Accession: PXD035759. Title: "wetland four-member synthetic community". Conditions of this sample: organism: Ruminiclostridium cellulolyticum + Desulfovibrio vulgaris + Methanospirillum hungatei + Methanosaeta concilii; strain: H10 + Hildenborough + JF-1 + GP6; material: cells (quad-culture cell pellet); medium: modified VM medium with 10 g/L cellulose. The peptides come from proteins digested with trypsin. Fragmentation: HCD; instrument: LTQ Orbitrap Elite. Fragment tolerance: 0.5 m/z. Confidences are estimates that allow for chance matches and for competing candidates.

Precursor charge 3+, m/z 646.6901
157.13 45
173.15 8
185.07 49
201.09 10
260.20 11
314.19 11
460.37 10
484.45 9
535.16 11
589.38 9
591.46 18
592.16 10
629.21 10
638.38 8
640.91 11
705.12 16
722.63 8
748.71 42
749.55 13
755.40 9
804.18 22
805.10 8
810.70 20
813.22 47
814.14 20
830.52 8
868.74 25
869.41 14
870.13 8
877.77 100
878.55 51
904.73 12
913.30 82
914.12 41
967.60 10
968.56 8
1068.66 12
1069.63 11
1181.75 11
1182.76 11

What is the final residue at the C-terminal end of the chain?
Lysine [K].

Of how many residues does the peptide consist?
17 residues long.

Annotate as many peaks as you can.
877.77 y15^2+, 913.30 y16^2+, 185.07 b2, 813.22 y14^2+, 157.13 a2, 748.71 y13^2+, 804.18 y14-H2O^2+, 591.46 y10^2+, 705.12 y12^2+, 1068.66 y9, 260.20 y2, 314.19 b3, 535.16 y9^2+, 640.91 prec-H2O^3+, 1181.75 y10, 460.37 y4, 967.60 y8, 589.38 y5, 484.45 y8^2+, 830.52 y7

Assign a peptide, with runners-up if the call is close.
LAEESNILTHQIESILK (prob. 99%)

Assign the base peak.
The peak at m/z 877.77 is assigned to y15^2+, which represents the last 15 residues (EESNILTHQIESILK), charge 2+.

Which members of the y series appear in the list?
y2, y4, y5, y7, y8, y9, y10, y12, y13, y14, y15 and y16.

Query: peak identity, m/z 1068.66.
The m/z 1068.66 peak is y9, meaning the last 9 residues (THQIESILK), charge 1+.

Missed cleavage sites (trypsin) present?
No, none.